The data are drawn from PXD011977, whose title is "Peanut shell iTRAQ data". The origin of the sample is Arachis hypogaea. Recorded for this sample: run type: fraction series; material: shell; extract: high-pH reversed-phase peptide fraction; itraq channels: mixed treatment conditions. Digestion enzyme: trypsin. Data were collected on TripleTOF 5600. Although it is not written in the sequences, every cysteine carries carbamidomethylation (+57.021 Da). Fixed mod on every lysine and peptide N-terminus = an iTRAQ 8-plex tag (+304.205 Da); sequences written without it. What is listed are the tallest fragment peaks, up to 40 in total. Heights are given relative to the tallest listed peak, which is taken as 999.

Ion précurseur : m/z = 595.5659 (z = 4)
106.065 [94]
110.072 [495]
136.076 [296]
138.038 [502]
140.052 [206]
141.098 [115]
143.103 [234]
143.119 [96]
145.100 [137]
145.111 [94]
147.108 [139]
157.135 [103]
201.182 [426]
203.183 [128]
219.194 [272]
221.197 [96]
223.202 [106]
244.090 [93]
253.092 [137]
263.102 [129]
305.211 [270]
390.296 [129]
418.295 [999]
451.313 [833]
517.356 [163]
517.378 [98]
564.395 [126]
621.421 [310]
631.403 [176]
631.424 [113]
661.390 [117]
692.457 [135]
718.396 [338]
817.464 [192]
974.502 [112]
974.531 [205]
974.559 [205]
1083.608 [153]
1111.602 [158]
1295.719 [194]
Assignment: IQDGVFDVSNESYGIK
Assignment confidence: highly likely, 90%
PTMs: only the fixed ones
Formula: C92[13C]14H167N25[15N]2O34
Order not shown by the fragments: Q2-G4, F6-Y13
Annotation:
136.076	imm Y
305.211	cleaved tag
390.296	a1
418.295	b1
451.313	y1
564.395	y2
621.421	y3
718.396	b4
817.464	b5